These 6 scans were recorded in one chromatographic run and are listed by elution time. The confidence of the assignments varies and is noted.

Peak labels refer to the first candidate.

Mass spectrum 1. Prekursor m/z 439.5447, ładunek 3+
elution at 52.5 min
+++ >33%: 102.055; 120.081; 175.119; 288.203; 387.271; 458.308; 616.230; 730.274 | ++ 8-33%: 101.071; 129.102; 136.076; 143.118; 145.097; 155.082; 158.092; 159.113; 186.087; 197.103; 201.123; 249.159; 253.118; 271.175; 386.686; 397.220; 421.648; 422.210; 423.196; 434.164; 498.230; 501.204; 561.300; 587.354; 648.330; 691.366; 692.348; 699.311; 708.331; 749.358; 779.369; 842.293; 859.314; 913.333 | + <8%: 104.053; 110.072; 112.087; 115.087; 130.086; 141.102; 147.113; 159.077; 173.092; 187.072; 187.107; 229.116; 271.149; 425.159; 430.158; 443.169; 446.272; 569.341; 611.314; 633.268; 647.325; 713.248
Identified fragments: 175.119 y(1); 288.203 y(2); 387.271 y(3); 458.308 y(4); 587.354 y(5); 271.149 b(2); 501.204 b(4); 616.230 b(5); 730.274 b(6); 859.314 b(7); 430.158 b(7)^2; 158.092 y(1)-17; 271.175 y(2)-17; 569.341 y(5)-18; 713.248 b(6)-17; 842.293 b(7)-17; 421.648 b(7)-17^2; 913.333 b(8)-17; 102.055 Imm-E; 112.087 Imm-R-17
Peptide candidates:
1. (+57.02)-GRDDDNEAVIR (60%)
2. GRDD(+57.02)DNEAVIR (5%)
3. GRD(+57.02)DDNEAVIR (5%)

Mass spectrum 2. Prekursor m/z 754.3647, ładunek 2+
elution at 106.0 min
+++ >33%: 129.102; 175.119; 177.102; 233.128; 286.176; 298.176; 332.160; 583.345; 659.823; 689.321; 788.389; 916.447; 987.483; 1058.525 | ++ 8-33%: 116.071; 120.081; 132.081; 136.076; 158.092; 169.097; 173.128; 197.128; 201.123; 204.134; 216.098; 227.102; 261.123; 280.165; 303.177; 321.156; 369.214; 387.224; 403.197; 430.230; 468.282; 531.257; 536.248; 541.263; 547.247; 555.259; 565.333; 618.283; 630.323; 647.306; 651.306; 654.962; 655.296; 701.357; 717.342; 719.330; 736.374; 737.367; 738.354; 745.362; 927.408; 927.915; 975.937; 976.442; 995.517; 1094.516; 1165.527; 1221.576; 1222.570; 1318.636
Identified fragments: 175.119 y(1); 303.177 y(3); 547.247 y(5); 618.283 y(6); 689.321 y(7); 788.389 y(8); 916.447 y(9); 987.483 y(10); 1058.525 y(11); 1221.576 y(12); 1318.636 y(13); 659.823 y(13)^2; 719.330 b(7); 158.092 y(1)-17; 651.306 y(13)-17^2; 332.160 internal-PYA; 403.197 internal-PYAA; 531.257 internal-PYAAQ; 630.323 internal-PYAAQV; 136.076 Imm-Y; 1222.570 y(12) iso1
Peptide candidates:
1. STPYAAQVAAEDAGR via the M+1 peak (99%)
Matched intensity: 40%

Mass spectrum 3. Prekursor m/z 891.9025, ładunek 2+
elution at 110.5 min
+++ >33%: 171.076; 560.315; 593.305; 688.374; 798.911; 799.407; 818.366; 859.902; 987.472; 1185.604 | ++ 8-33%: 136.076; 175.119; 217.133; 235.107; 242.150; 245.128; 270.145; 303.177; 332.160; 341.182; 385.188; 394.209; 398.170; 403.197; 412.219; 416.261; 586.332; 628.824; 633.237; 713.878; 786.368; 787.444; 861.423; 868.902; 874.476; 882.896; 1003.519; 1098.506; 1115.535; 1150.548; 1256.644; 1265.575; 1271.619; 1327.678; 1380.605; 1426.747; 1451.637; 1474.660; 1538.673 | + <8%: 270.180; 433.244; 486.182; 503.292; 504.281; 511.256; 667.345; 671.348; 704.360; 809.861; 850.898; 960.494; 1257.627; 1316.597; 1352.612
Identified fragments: 175.119 y(1); 303.177 y(2); 416.261 y(3); 503.292 y(4); 560.315 y(5); 688.374 y(6); 787.444 y(7); 874.476 y(8); 1003.519 y(9); 1150.548 y(10); 1265.575 y(11); 1380.605 y(12); 1451.637 y(13); 1538.673 y(14); 818.366 y(15)^2; 245.128 b(2); 332.160 b(3); 403.197 b(4); 671.348 y(6)-17; 1316.597 y(12)-64; 786.368 y(15)-64^2; 809.861 y(15)-17^2; 385.188 b(4)-18; 217.133 a(2); 859.902 p-64^2; 882.896 p-18^2; 486.182 internal-PSAS(+27.99)D
Peptide candidates:
1. FPSAS(+27.99)DM(+15.99)ESVQGSIQR (90%)
Matched intensity: 42%

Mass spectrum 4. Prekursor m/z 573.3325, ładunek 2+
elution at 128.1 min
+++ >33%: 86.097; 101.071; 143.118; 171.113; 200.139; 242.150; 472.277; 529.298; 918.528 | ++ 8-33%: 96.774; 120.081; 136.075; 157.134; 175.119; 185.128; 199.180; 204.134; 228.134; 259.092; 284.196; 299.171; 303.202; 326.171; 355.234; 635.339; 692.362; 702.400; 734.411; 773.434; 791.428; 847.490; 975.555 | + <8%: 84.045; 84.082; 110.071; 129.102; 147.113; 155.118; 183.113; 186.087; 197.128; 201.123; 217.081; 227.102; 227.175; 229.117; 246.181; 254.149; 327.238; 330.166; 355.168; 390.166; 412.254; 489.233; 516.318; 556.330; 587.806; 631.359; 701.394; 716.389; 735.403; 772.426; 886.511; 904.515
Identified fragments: 147.113 y(1); 246.181 y(2); 472.277 y(4); 635.339 y(5); 734.411 y(6); 847.490 y(7); 918.528 y(8); 228.134 b(2); 299.171 b(3); 412.254 b(4); 129.102 y(1)-18; 101.071 a(1); 200.139 a(2); 143.118 internal-VA-28; 157.134 internal-AL-28; 171.113 internal-VA; 185.128 internal-AL; 201.123 internal-EV-28; 227.102 internal-PE; 229.117 internal-EV; 284.196 internal-VAL; 326.171 internal-PEV; 390.166 internal-YPE; 489.233 internal-VYPE; 84.045 Imm-E-18; 84.082 Imm-K-17; 86.097 Imm-L/I; 136.075 Imm-Y
Peptide candidates:
1. (+57.02)-AVALVYPEVK (45%)
2. AVALVYPE(+57.02)VK (25%)

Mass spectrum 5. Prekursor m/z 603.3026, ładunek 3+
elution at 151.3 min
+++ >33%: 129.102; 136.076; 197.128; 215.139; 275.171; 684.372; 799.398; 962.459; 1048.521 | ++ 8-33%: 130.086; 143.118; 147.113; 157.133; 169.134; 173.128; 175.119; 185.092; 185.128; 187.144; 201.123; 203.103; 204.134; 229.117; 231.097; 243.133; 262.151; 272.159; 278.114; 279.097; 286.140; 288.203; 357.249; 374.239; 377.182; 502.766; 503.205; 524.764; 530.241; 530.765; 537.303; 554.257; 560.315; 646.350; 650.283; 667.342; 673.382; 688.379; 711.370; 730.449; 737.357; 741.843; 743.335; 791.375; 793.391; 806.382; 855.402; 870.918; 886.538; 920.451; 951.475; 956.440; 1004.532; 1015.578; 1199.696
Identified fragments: 175.119 y(1); 554.257 y(4); 667.342 y(5); 855.402 y(7); 956.440 y(8); 737.357 b(6); 136.076 Imm-Y
Peptide candidates:
1. RPEPQELTGMLDTYR via the M+2 peak (85%)
Matched intensity: 15%

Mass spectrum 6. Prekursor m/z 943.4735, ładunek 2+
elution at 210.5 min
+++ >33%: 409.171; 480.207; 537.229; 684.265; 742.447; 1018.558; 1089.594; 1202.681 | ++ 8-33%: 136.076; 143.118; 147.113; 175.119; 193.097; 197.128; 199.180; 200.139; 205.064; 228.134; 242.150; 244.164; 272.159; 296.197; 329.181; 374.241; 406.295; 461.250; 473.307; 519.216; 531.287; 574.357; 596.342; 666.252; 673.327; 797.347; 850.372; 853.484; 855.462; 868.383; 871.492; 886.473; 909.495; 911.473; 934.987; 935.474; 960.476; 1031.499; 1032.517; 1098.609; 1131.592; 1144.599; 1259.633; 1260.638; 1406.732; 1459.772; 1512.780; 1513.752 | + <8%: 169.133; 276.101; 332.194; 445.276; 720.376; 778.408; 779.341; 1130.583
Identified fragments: 147.113 y(1); 374.241 y(3); 473.307 y(4); 574.357 y(5); 742.447 y(7); 871.492 y(8); 1018.558 y(9); 1089.594 y(10); 1202.681 y(11); 1406.732 y(13); 272.159 b(3); 409.171 b(4); 480.207 b(5); 537.229 b(6); 684.265 b(7); 797.347 b(8); 868.383 b(9); 853.484 y(8)-18; 1459.772 y(14)-18; 519.216 b(6)-18; 666.252 b(7)-18; 779.341 b(8)-18; 850.372 b(9)-18; 143.118 a(2); 244.164 a(3); 911.473 p-64^2; 200.139 internal-NI-28; 205.064 internal-GM(+15.99); 228.134 internal-NI; 276.101 internal-AGM(+15.99); 596.342 internal-PATVNI
Peptide candidates:
1. LGTDAGM(+15.99)LAFEPATVNIK + a sodium ion in place of a proton (+21.982 Da) (site open) (90%)

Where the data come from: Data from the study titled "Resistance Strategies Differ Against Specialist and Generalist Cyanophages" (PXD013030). Recorded for this sample: organism: Synechococcus; treatment: cyanophage infection. The enzyme used for digestion was trypsin. Fragment spectra were generated by HCD and measured on Q Exactive.